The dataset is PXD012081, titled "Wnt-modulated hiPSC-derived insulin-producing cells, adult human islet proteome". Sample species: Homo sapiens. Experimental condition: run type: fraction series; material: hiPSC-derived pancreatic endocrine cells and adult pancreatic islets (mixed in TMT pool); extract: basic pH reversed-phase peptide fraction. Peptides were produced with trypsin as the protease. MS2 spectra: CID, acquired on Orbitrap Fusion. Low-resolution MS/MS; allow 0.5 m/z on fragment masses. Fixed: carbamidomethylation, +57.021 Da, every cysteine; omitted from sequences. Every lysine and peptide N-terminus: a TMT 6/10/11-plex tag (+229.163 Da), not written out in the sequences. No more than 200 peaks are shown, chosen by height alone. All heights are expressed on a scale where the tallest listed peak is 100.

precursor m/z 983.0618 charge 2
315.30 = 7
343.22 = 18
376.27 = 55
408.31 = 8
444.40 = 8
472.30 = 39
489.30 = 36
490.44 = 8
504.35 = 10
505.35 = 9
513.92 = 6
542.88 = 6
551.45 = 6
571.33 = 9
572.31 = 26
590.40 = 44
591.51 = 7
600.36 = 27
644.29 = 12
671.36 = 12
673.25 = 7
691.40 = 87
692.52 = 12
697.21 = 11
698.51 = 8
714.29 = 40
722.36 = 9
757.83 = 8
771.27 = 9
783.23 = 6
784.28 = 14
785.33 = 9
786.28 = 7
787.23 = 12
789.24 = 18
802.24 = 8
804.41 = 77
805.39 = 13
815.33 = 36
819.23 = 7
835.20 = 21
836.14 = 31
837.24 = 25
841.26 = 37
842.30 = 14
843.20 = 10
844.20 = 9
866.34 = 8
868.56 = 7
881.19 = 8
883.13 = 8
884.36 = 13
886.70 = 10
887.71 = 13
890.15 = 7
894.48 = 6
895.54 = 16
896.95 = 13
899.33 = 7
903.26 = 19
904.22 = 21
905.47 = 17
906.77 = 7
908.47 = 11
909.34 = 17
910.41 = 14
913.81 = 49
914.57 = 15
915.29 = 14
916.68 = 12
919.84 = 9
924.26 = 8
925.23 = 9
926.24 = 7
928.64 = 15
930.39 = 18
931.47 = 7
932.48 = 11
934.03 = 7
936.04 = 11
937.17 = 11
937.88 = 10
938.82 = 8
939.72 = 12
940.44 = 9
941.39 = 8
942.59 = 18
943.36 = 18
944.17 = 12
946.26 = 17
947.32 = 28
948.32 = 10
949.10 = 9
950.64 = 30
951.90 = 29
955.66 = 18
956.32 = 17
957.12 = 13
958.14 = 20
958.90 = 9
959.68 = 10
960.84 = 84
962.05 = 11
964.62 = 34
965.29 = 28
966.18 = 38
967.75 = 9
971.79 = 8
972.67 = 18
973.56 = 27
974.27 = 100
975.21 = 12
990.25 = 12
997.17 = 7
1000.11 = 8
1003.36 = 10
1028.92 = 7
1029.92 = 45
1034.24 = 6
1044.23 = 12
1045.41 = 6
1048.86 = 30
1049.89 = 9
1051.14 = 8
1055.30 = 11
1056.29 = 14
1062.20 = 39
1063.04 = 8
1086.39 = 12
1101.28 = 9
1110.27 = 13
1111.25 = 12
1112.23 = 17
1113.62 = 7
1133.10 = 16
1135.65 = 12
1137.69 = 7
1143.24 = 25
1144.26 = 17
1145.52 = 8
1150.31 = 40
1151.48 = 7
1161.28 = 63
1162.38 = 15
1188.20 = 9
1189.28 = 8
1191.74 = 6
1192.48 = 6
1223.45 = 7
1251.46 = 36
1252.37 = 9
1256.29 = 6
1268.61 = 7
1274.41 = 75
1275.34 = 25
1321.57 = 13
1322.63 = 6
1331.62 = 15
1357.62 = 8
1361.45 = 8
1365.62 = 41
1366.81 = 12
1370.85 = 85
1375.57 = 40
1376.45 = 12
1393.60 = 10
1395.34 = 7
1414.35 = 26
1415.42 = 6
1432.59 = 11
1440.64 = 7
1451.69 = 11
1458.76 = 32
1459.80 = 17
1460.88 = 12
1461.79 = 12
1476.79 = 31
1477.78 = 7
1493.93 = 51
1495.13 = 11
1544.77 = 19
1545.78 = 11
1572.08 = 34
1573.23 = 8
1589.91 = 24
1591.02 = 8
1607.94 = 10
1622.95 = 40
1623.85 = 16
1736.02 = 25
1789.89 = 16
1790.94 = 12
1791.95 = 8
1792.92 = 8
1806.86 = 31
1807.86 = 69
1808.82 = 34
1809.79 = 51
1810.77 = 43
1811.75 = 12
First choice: LEQNTCSVITTLK (prob. 99%)
Formula: C79[13C]8H151N19[15N]2O27S; Calculated mass: 1964.1018 Da; Precursor error: +3.7 ppm; Bonds covered: 11 of 12; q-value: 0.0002; From protein: WD repeat and FYVE domain-containing protein 1 (WDFY1, Q8IWB7); Protein's organism: Homo sapiens; Order not shown by the fragments: C6-S7
Fragment matches: 376.27 (y1), 489.30 (y2), 590.40 (y3), 691.40 (y4), 804.41 (y5), 1150.31 (y8), 1251.46 (y9), 1365.62 (y10), 1493.93 (y11), 1622.95 (y12), 343.22 (b1), 472.30 (b2), 600.36 (b3), 714.29 (b4), 815.33 (b5), 1062.20 (b7), 1161.28 (b8), 1274.41 (b9), 1375.57 (b10), 1476.79 (b11), 1589.91 (b12), 673.25 (y4-18), 697.21 (b4-17), 1357.62 (b10-18), 315.30 (a1), 572.31 (a3 or y3-18), 974.27 (p-18^2+), 490.44 (y2 isotope), 591.51 (y3 isotope), 692.52 (y4 isotope), 805.39 (y5 isotope), 1063.04 (b7 isotope), 1151.48 (y8 isotope), 1162.38 (b8 isotope), 1252.37 (y9 isotope), 1275.34 (b9 isotope), 1366.81 (y10 isotope), 1376.45 (b10 isotope), 1477.78 (b11 isotope), 1495.13 (y11 isotope), 1591.02 (b12 isotope), 1623.85 (y12 isotope)